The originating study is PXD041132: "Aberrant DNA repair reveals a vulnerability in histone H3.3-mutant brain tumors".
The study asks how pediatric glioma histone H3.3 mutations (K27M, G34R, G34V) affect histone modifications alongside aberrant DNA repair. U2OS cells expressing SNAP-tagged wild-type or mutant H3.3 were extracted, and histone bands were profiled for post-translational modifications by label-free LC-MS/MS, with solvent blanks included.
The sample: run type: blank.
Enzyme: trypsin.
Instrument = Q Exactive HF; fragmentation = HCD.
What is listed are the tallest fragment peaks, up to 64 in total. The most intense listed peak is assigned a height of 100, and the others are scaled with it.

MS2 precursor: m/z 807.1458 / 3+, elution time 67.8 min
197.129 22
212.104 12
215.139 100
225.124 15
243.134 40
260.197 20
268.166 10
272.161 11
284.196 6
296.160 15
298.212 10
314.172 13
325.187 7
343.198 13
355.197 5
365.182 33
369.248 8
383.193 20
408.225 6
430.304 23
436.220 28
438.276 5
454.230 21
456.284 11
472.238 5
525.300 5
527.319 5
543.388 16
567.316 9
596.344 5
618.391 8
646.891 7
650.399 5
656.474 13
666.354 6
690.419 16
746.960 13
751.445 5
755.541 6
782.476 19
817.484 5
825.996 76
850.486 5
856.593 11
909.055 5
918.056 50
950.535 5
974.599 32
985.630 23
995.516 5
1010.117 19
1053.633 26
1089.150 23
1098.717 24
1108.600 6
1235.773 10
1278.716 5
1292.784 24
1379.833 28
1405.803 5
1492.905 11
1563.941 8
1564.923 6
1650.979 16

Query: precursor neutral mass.
Applying (m/z − 1.00728) × 3 yields 2418.416 Da.

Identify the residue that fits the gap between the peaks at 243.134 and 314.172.
The spacing comes out at 71.038. That corresponds to alanine (A), residue mass 71.037.

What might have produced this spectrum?
1. ELASALK(+56.03)SALSGHLETVILGLLK [0.90]

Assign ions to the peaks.
260.197: y2 +LK; 430.304: y4 +GL; 543.388: y5 +L; 656.474: y6 +I; 755.541: y7 +V; 856.593: y8 +T; 985.630: y9 +E; 1098.717: y10 +L; 1235.773: y11 +H; 618.391: y11^2; 1379.833: y13 +SG; 690.419: y13^2; 1492.905: y14 +L; 746.960: y14^2; 1563.941: y15 +A; 782.476: y15^2; 1650.979: y16 +S; 825.996: y16^2; 918.056: y17^2 +K(+56.03); 974.599: y18^2 +L; 1010.117: y19^2 +A; 1053.633: y20^2 +S; 1089.150: y21^2 +A; 243.134: b2 +EL; 314.172: b3 +A; 472.238: b5 +SA; 817.484: y16-NH3^2; 909.055: y17-H2O^2; 225.124: b2-H2O; 296.160: b3-H2O; 383.193: b4-H2O; 454.230: b5-H2O; 567.316: b6-H2O; 215.139: a2; 272.161: internal K(+56.03)S; 284.196: internal ILG; 298.212: internal LK(+56.03); 325.187: internal K(+56.03)SA-H2O; 343.198: internal K(+56.03)SA; 369.248: internal ALK(+56.03); 456.284: internal SALK(+56.03)

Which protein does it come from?
Annexin A2 (ANXA2, P07355), residues 82 to 104; the same sequence is also encoded elsewhere (other genes: 1).

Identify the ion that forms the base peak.
Peak m/z 215.139 -> a2: the first 2 residues (EL), charge 1+, minus CO.

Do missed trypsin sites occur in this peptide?
There are none.

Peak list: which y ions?
y2, y4, y5, y6, y7, y8, y9, y10, y11, y13, y14, y15, y16, y17, y18, y19, y20 and y21.